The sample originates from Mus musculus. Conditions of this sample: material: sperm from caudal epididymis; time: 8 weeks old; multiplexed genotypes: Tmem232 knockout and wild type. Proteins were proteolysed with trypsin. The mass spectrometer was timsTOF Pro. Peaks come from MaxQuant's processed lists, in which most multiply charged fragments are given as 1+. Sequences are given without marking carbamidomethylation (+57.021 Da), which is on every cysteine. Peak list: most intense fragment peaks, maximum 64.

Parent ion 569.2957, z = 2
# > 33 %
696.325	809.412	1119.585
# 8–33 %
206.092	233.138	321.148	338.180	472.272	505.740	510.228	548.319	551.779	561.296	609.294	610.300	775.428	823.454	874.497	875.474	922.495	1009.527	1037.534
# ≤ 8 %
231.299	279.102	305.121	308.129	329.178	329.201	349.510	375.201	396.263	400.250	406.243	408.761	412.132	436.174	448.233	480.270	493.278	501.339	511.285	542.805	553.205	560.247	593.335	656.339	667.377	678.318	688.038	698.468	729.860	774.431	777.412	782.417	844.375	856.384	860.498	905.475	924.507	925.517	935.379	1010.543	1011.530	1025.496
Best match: QSLISVGDYR
Assignment confidence: 0.99
Modified residues: none; Elemental formula: C49H80N14O17; Theoretical neutral mass: 1136.5826 Da; Mass error: -5.0 ppm; Matched intensity: 44%; Bond coverage: 7 of 9; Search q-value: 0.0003; From protein: SWI/SNF-related matrix-associated actin-dependent regulator of chromatin subfamily A member 1 (Smarca1, Q6PGB8); Protein positions: 140-149; Observed mass: 1136.577 Da; Order not shown by the fragments: G7-D8, Y9-R10
Ions assigned:
y6 696.325
y7 809.412
y4 510.228
y2 338.180
y9 1009.527
y8 922.495
y5 609.294
b5-H2O 511.285
y3-NH3 436.174
y8-NH3 905.475
b3 329.178
y6-H2O 678.318
b7-H2O 667.377